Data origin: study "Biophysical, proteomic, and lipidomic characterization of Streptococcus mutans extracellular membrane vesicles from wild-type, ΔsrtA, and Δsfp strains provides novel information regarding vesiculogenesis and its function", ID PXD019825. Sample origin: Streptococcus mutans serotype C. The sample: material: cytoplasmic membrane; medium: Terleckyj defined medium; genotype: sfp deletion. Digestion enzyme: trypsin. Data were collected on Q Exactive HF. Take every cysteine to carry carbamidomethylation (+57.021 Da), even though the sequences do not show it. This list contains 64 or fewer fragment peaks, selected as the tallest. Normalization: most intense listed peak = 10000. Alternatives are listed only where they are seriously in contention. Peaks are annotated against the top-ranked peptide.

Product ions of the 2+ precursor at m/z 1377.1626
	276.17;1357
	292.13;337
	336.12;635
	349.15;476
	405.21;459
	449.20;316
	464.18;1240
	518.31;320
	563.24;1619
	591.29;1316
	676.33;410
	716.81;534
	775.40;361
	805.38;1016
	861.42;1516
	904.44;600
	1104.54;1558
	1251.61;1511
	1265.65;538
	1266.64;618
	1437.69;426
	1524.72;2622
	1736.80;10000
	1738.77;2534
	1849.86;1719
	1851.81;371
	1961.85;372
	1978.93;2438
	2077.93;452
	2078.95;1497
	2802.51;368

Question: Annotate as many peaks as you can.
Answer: 276.17 is y2, 405.21 is y3, 591.29 is y4, 861.42 is y7, 1104.54 is y10, 1251.61 is y11, 1437.69 is y12, 1524.72 is y13, 1736.80 is y15, 1849.86 is y16, 1978.93 is y17, 676.33 is b6, 775.40 is b7, 904.44 is b8, 292.13 is internal-YQ, 336.12 is internal-DGY, 349.15 is internal-GYQ, 464.18 is internal-DGYQ

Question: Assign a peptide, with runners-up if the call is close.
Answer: IVDGYQVELPDSWFGSVGNVWETR [secure]

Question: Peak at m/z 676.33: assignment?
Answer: That's b6 at m/z 676.33, in other words the first 6 residues (IVDGYQ), charge 1+.

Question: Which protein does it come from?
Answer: Alpha-1,4 glucan phosphorylase (IGS65_001035, A0AAX1K3M9), residues 151 to 174.